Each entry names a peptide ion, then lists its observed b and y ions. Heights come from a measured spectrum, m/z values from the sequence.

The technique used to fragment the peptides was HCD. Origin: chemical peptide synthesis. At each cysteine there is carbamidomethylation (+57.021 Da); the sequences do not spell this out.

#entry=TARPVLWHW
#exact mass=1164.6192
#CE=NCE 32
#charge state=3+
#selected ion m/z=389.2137
  165.1002, 116 = b3^2
  173.0921, 78 = b2
  205.0972, 392 = y1
  213.6266, 48 = b4^2
  329.1932, 437 = b3
  342.1561, 999 = y2
  419.2239, 51 = y6^2
  426.2459, 82 = b4
  525.3143, 541 = b5
  528.2354, 267 = y3
  532.7931, 383 = y8^2
  638.3984, 96 = b6
  641.3195, 116 = y4
  740.3879, 51 = y5
  824.4777, 58 = b7
  837.4406, 65 = y6
$$$$

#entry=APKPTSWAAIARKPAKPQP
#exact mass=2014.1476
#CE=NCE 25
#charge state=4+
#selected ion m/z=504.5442
  116.0706, 103 = y1
  169.0972, 31 = b2
  244.1292, 5 = y2
  291.6659, 16 = b6^2
  297.1921, 37 = b3
  319.1870, 33 = y6^2
  341.1819, 36 = y3
  369.2328, 28 = y10^3
  384.7056, 181 = b7^2
  392.9119, 134 = y11^3
  416.5909, 194 = y12^3
  420.2242, 149 = b8^2
  455.7427, 47 = b9^2
  461.2851, 12 = y8^2
  478.6174, 129 = y13^3
  495.2926, 28 = b5
  496.8036, 182 = y9^2
  507.6281, 24 = y14^3
  512.2847, 12 = b10^2
  553.3456, 342 = y10^2
  558.9982, 7 = b16^3
  573.6616, 139 = y16^3
  582.3246, 156 = b6
  588.8642, 999 = y11^2
  616.3599, 134 = y17^3
  624.3828, 730 = y12^2
  634.0354, 167 = b18^3
  637.3668, 36 = y6
  648.7108, 94 = y18^3
  689.9013, 22 = b13^2
  717.4224, 69 = y13^2
  760.9384, 15 = y14^2
  768.4039, 112 = b7
  839.4410, 53 = b8
  859.9886, 44 = y16^2
  910.4781, 26 = b9
$$$$

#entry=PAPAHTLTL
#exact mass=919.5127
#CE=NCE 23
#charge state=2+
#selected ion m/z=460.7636
  132.1019, 149 = y1
  169.0972, 596 = b2
  233.1496, 293 = y2
  288.1505, 114 = b6^2
  337.1870, 25 = b4
  344.6925, 145 = b7^2
  346.2336, 24 = y3
  376.7187, 202 = y7^2
  395.2163, 365 = b8^2
  412.2372, 16 = y8^2
  474.2459, 70 = b5
  575.2936, 64 = b6
  584.3402, 51 = y5
  655.3774, 24 = y6
  688.3777, 186 = b7
  752.4301, 999 = y7
  789.4254, 93 = b8
  823.4672, 142 = y8
$$$$

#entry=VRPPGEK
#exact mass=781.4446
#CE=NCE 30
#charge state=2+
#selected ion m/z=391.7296
  147.1128, 999 = y1
  256.1768, 488 = b2
  507.3038, 754 = b5
  527.2824, 666 = y5
  636.3464, 934 = b6
$$$$

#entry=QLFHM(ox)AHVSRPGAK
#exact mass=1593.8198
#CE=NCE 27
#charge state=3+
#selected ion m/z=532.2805
  147.1128, 16 = y1
  242.1499, 28 = b2
  357.7165, 9 = y7^2
  372.2242, 5 = y4
  389.2183, 4 = b3
  426.2459, 9 = y8^2
  441.2080, 9 = b7^2
  461.7645, 15 = y9^2
  526.2772, 999 = b4
  535.2822, 38 = y10^2
  603.8116, 74 = y11^2
  615.3573, 52 = y6
  677.3459, 173 = y12^2
  714.4257, 47 = y7
  724.8644, 9 = b13^2
  733.8879, 31 = y13^2
  851.4846, 4 = y8
$$$$

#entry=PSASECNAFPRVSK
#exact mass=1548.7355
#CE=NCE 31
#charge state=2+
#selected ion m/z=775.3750
  185.0921, 242 = b2
  234.1448, 67 = y2
  256.1292, 250 = b3
  343.1612, 124 = b4
  472.2038, 112 = b5
  586.3671, 999 = y5
  609.2720, 129 = b11^2
  647.8141, 159 = y11^2
  658.8062, 100 = b12^2
  683.3326, 306 = y12^2
  702.3223, 115 = b13^2
  726.8486, 313 = y13^2
  733.4355, 409 = y6
  804.4727, 246 = y7
  817.3145, 98 = b8
  918.5156, 257 = y8
  964.3829, 104 = b9
  1078.5463, 557 = y9
  1207.5889, 295 = y10
  1294.6208, 414 = y11
  1365.6580, 284 = y12
  1452.6899, 272 = y13
$$$$

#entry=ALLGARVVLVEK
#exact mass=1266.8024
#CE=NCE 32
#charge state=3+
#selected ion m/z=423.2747
  147.1128, 507 = y1
  185.1284, 336 = b2
  276.1554, 324 = y2
  355.2340, 29 = b4
  375.2238, 130 = y3
  457.2951, 23 = y8^2
  485.8058, 503 = y9^2
  488.3079, 52 = y4
  542.3478, 999 = y10^2
  598.8899, 99 = y11^2
  686.4447, 43 = y6
  970.6044, 39 = y9
$$$$

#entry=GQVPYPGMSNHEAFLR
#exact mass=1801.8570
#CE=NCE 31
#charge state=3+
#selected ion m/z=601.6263
  175.1190, 39 = y1
  186.0873, 560 = b2
  285.1557, 74 = b3
  288.2030, 9 = y2
  506.3085, 29 = y4
  552.7664, 29 = y9^2
  581.2771, 41 = y10^2
  629.8035, 999 = y11^2
  635.3511, 32 = y5
  711.3351, 109 = y12^2
  759.8616, 153 = y13^2
  772.4100, 36 = y6
  809.3958, 28 = y14^2
  886.4530, 15 = y7
  973.4850, 57 = y8
  1104.5255, 10 = y9
  1161.5470, 26 = y10
  1258.5997, 150 = y11
$$$$

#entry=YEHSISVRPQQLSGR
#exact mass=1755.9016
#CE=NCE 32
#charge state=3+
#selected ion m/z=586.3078
  175.1190, 24 = y1
  232.1404, 4 = y2
  293.1132, 40 = b2
  319.1725, 9 = y3
  393.2169, 18 = y7^2
  430.1721, 109 = b3
  432.2565, 7 = y4
  471.2674, 20 = y8^2
  486.7485, 12 = b8^2
  517.2042, 31 = b4
  520.8016, 47 = y9^2
  535.2749, 9 = b9^2
  560.3151, 13 = y5
  564.3176, 274 = y10^2
  599.3042, 5 = b10^2
  620.8597, 348 = y11^2
  630.2882, 5 = b5
  663.3335, 6 = b11^2
  664.3757, 999 = y12^2
  688.3737, 4 = y6
  717.3203, 3 = b6
  719.8755, 3 = b12^2
  732.9052, 395 = y13^2
  785.4265, 61 = y7
  797.4265, 57 = y14^2
  816.3887, 3 = b7
  972.4897, 3 = b8
$$$$

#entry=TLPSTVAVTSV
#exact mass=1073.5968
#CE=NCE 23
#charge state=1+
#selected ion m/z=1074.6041
  306.1660, 23 = y3
  312.1918, 12 = b3
  476.2715, 42 = y5
  500.2715, 31 = b5
  575.3399, 53 = y6
  599.3399, 304 = b6
  670.3770, 375 = b7
  676.3876, 35 = y7
  769.4454, 846 = b8
  860.4724, 999 = y9
  870.4931, 414 = b9
  957.5251, 174 = b10
$$$$